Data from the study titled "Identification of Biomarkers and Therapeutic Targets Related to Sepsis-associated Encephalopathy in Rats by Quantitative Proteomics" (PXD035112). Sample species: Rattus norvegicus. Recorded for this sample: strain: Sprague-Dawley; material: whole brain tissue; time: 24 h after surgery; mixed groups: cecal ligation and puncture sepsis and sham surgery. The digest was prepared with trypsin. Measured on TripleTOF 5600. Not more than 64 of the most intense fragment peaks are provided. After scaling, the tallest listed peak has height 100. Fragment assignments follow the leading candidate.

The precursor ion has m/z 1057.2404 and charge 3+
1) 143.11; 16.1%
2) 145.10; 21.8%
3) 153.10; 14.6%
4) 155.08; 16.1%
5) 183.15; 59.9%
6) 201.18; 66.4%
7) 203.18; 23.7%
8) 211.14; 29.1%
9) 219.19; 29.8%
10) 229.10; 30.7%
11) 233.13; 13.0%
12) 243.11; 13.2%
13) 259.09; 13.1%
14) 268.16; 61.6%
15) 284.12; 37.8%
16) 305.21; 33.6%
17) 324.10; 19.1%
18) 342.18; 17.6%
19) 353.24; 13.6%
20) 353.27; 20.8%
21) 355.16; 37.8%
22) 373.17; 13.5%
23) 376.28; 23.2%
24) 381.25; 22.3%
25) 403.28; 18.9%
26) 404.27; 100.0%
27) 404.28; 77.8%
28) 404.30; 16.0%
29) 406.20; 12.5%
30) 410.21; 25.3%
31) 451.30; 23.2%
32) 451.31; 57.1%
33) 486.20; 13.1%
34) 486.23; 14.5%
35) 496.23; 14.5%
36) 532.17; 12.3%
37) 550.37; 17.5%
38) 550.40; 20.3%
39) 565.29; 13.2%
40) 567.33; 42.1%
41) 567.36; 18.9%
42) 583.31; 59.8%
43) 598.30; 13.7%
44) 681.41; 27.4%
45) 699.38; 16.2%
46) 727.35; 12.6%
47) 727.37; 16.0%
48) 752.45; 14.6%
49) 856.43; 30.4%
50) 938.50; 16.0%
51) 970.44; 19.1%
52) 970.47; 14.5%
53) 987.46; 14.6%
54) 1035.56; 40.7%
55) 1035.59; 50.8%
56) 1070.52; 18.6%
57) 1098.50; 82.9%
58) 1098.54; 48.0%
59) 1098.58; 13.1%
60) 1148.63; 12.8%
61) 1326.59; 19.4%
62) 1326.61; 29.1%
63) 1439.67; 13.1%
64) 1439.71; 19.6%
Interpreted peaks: 404.28 b1, 583.31 int PIGLSD, 451.31 y1, 1035.59 y7, 1098.54 b6, 567.33 b2, 856.43 b4, 1326.61 b8, 681.41 y3, 376.28 a1, 381.25 int LPIG, 1439.71 b9, 699.38 a3, 727.37 b3, 752.45 y4, 970.47 b5, 373.17 int GLSD, 1148.63 y19-H2O 2+
Candidates:
1. (itraq8)-VYC(cam)ENQPMLPIGLSDIPGEAMVK(itraq8), 0.99
Chemical formula: C126[13C]14H229N33[15N]2O41S3
Theoretical neutral mass: 3168.6483 Da
Error: +16.1 ppm
Share of listed intensity explained: 33%